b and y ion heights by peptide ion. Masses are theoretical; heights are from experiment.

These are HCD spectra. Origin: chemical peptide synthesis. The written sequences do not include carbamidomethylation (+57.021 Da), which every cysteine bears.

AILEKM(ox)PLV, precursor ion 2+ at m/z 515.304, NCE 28
- 845.480   1.00 y7
- 185.128   0.84 b2
- 732.396   0.45 y6
- 702.385   0.41 b6
- 603.353   0.33 y5
- 423.244   0.26 y7^2
- 328.223   0.20 y3
- 475.258   0.17 y4
- 555.350   0.14 b5
- 298.213   0.12 b3
- 351.696   0.12 b6^2
- 400.223   0.12 b7^2
- 118.086   0.11 y1
- 912.522   0.08 b8
- 427.255   0.06 b4
- 799.438   0.06 b7
- 231.170   0.03 y2
- 456.765   0.03 b8^2
- 479.786   0.02 y8^2

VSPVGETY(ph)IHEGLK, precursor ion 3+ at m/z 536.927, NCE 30
- 613.776   1.00 y10^2
- 711.837   0.55 y12^2
- 663.310   0.48 y11^2
- 1226.545   0.41 y10
- 159.113   0.30 y3^2
- 520.744   0.27 y8^2
- 187.108   0.23 b2
- 1040.481   0.23 y8
- 147.113   0.22 y1
- 583.320   0.19 y5
- 696.404   0.14 y6
- 755.353   0.14 y13^2
- 939.434   0.14 y7
- 317.218   0.12 y3
- 446.261   0.08 y4
- 1325.614   0.05 y11

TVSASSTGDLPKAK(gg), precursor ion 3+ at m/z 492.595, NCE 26
- 557.341   1.00 y4
- 201.123   0.47 b2
- 638.331   0.36 y12^2
- 842.473   0.32 y7
- 806.353   0.15 b9
- 559.296   0.14 y10^2
- 670.425   0.14 y5
- 943.521   0.13 y8
- 785.452   0.12 y6
- 279.174   0.10 y4^2
- 1030.553   0.09 y9
- 261.156   0.07 y1
- 332.193   0.07 y2
- 131.081   0.06 y1^2
- 288.155   0.06 b3
- 1117.585   0.06 y10
- 594.815   0.05 y11^2
- 460.288   0.04 y3
- 472.264   0.04 y8^2
- 515.780   0.04 y9^2
- 446.225   0.03 b5
- 335.716   0.02 y5^2
- 359.193   0.02 b4
- 533.257   0.02 b6
- 691.326   0.02 b8
- 421.740   0.01 y7^2
- 572.796   0.01 b12^2

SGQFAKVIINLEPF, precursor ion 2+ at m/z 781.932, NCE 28
- 263.139   1.00 y2
- 1300.726   0.27 b12
- 944.545   0.08 y8
- 831.472   0.07 b8
- 529.803   0.05 b10^2
- 718.388   0.05 b7
- 1058.599   0.05 b10
- 166.086   0.04 y1
- 1171.683   0.04 b11
- 586.345   0.03 b11^2
- 273.119   0.02 b3
- 392.182   0.02 y3
- 491.225   0.02 b5
- 619.309   0.02 y5
- 420.188   0.01 b4

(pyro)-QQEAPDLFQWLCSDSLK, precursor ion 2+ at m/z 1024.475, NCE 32
- 369.140   1.00 b3
- 240.098   0.83 b2
- 440.178   0.64 b4
- 1008.482   0.54 y8
- 709.319   0.52 y6
- 822.403   0.44 y7
- 1608.773   0.40 y13
- 1283.609   0.38 y10
- 1136.541   0.31 y9
- 549.288   0.22 y5
- 804.890   0.22 y13^2
- 347.229   0.15 y3
- 652.257   0.13 b6
- 1396.693   0.11 y11
- 147.113   0.10 y1
- 765.341   0.09 b7
- 462.256   0.07 y4
- 1511.720   0.06 y12
- 260.197   0.05 y2
- 1226.548   0.05 b10
- 840.409   0.03 y14^2
- 912.410   0.02 b8
- 1679.810   0.01 y14

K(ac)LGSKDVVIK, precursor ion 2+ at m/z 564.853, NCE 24
- 845.509   1.00 y8
- 869.509   0.62 b8
- 982.593   0.55 b9
- 147.113   0.41 y1
- 260.197   0.36 y2
- 284.197   0.26 b2
- 671.372   0.26 b6
- 458.334   0.24 y4
- 770.441   0.15 b7
- 435.258   0.12 b8^2
- 958.593   0.11 y9
- 556.345   0.08 b5
- 788.488   0.08 y7
- 479.800   0.07 y9^2
- 491.800   0.07 b9^2
- 341.218   0.05 b3
- 359.265   0.05 y3
- 423.258   0.05 y8^2
- 701.456   0.05 y6
- 385.724   0.03 b7^2
- 573.361   0.02 y5

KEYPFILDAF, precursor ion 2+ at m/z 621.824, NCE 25
- 778.413   1.00 b6
- 1006.524   0.85 b8
- 166.086   0.79 y1
- 1077.562   0.73 b9
- 891.497   0.51 b7
- 237.123   0.42 y2
- 421.208   0.37 b3
- 665.329   0.32 b5
- 503.766   0.18 b8^2
- 822.440   0.18 y7
- 465.234   0.16 y4
- 446.252   0.14 b7^2
- 352.150   0.13 y3
- 539.284   0.11 b9^2
- 389.710   0.10 b6^2
- 578.318   0.03 y5
- 985.503   0.03 y8
- 258.145   0.02 b2
- 518.261   0.02 b4
- 333.168   0.01 b5^2
- 725.387   0.01 y6